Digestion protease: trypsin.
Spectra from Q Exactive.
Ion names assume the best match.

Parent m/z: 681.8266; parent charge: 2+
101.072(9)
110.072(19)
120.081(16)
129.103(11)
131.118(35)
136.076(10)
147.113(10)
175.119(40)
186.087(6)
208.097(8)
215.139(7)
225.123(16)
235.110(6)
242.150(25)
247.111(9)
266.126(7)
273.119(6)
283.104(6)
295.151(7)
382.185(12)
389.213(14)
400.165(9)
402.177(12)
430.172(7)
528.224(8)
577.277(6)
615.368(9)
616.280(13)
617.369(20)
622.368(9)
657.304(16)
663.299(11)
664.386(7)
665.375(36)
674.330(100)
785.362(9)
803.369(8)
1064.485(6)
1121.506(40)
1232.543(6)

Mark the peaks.
imm. Q: 101.072
imm. F: 120.081
y1-H2O: 129.103
y1: 147.113
int(QG): 186.087
b2-NH3: 225.123
b2: 242.150
y3: 389.213
int(PGMN): 400.165
int(PGMNQ): 528.224
y5: 577.277
y12-H2O^2: 616.280
y6-NH3: 657.304
y6: 674.330
y7-H2O: 785.362
y7: 803.369
y10: 1064.485
y11: 1121.506
y12-NH3: 1232.543

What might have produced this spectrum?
{"IQGGGFEPGMNQK": "almost certain, 99%"}

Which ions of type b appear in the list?
b2.

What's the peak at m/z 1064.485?
m/z 1064.485, ion y10, the last 10 residues (GGFEPGMNQK), charge 1+.

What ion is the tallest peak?
m/z 674.330 = y6; the last 6 residues (PGMNQK), charge 1+.